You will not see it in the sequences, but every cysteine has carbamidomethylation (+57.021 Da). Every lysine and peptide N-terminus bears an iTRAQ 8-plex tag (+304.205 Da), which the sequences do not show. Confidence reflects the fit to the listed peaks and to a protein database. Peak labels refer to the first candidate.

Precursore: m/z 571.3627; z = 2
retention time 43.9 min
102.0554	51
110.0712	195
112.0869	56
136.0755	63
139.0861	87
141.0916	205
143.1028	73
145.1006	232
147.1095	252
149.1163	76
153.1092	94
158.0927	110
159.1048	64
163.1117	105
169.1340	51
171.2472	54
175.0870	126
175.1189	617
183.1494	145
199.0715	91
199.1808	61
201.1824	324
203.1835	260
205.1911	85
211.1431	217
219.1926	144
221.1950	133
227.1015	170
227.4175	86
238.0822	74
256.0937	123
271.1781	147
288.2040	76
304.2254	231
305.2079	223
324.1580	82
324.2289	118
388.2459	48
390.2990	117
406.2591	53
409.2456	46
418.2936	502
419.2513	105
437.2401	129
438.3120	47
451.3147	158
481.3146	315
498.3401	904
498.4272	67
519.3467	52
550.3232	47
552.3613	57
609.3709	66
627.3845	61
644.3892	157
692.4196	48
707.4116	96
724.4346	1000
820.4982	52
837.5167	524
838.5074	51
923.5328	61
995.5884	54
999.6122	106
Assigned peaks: 175.1189 = y1, 288.2040 = y2, 498.3401 = y4, 627.3845 = y5, 724.4346 = y6, 418.2936 = b1, 644.3892 = b3, 158.0927 = y1-NH3, 271.1781 = y2-NH3, 481.3146 = y4-NH3, 609.3709 = y5-H2O, 707.4116 = y6-NH3, 390.2990 = a1, 183.1494 = PL-CO internal, 211.1431 = PL internal, 227.1015 = PE internal, 324.1580 = PEP internal, 324.2289 = PLL internal, 437.2401 = PEPL internal, 550.3232 = PEPLL internal, 102.0554 = immonium E, 112.0869 = immonium R-NH3
ID: LPEPLLR (highly likely)
Chemical formula: C46[13C]7H92N13[15N]O13 | Bond coverage: 5 of 6 | Observed mass: 1140.711 Da

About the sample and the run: The sample is from Capra hircus. Experimental condition: strain: Anhui white goat; material: ovary; itraq mix: prepubertal and pubertal ovaries. Protease: trypsin. Instrument | Q Exactive HF.